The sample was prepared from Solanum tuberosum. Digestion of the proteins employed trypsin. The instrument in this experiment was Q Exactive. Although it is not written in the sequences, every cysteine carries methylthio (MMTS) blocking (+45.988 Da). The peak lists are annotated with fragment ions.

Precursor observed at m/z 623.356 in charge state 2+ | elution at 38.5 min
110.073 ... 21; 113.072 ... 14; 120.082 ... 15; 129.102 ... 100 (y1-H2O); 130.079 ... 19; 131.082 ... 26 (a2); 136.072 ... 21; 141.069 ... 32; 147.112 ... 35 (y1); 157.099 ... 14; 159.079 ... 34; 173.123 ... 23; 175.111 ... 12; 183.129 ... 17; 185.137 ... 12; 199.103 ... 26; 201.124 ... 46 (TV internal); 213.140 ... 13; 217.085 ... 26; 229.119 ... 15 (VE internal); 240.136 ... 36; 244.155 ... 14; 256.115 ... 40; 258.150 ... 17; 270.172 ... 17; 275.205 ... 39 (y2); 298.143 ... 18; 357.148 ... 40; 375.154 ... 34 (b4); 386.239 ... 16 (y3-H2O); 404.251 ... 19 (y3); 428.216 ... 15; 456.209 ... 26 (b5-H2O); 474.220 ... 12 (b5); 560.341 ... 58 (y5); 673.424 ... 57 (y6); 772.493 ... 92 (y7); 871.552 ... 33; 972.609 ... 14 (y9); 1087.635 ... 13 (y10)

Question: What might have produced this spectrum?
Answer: GTDTVVLGVEKK
Match confidence: almost certain

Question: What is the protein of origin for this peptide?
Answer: Proteasome subunit alpha type (KY290_038053, A0ABQ7TXW7), residues 38 to 49; it is shared, with other genes numbering 2.

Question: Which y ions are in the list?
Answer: y1, y2, y3, y5, y6, y7, y9 and y10.

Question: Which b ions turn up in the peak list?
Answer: b4 and b5.